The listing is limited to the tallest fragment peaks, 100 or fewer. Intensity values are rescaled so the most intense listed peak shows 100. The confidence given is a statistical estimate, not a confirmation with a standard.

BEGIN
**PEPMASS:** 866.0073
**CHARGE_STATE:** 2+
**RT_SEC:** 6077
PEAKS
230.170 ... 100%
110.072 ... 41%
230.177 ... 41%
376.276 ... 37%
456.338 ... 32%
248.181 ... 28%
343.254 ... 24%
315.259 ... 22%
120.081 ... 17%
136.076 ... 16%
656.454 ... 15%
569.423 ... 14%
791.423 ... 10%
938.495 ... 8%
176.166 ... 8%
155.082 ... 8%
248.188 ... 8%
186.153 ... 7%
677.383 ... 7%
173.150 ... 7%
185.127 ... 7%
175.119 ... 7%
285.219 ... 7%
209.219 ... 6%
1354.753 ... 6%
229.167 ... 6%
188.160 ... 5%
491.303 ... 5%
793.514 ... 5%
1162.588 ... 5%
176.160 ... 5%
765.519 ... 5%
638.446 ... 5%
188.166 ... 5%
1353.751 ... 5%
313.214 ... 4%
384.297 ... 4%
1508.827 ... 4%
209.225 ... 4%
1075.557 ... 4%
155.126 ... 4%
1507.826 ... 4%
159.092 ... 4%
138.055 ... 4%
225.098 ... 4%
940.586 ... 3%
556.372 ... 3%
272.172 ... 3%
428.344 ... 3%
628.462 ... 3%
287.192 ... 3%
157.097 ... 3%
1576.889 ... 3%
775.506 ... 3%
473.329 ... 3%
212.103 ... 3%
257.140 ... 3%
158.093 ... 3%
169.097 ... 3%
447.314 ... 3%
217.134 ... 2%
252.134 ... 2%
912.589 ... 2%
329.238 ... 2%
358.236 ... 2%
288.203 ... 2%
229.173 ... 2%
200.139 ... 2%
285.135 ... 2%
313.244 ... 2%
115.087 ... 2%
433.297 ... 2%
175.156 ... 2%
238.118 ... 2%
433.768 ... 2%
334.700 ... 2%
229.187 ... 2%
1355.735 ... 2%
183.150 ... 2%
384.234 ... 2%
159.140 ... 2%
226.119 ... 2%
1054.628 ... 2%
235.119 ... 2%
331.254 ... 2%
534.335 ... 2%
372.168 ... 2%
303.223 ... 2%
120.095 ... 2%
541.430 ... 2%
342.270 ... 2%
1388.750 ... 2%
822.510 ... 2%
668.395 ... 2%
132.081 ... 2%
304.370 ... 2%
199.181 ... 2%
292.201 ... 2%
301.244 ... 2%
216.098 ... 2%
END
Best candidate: [+229.1629]-ILLSHFNWDK[+229.1629], confident
Modifications: a TMT 6/10/11-plex tag on the N-terminus and a TMT 6/10/11-plex tag on K10
Molecular formula: C77[13C]8H129N17[15N]2O19
Error: +4.6 ppm
Explained intensity: 55%
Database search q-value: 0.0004
From protein: E3 ubiquitin-protein ligase ARIH1 (ARIH1, Q9Y4X5)
Measured neutral mass: 1730.000 Da
Fragment matches:
230.17  tag ion
110.07  immonium H
376.28  y1
456.34  b2
343.25  b1
315.26  a1
120.08  immonium F
656.45  b4
569.42  b3
791.42  y4
938.50  y5
677.38  y3
491.30  y2
793.51  b5
1162.59  y7
765.52  a5
638.45  b4-H2O
1075.56  y6
159.09  immonium W
940.59  b6
428.34  a2
628.46  a4
775.51  b5-H2O
912.59  a6
1355.74  b9
1054.63  b7
372.17  SHF internal
541.43  a3
1388.75  y9

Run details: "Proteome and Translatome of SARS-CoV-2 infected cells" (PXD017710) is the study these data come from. The sample derives from Homo sapiens. The sample: run type: fraction series; material: cells; fraction: 8. The proteins had been digested by trypsin. Data were collected with HCD fragmentation on Q Exactive HF.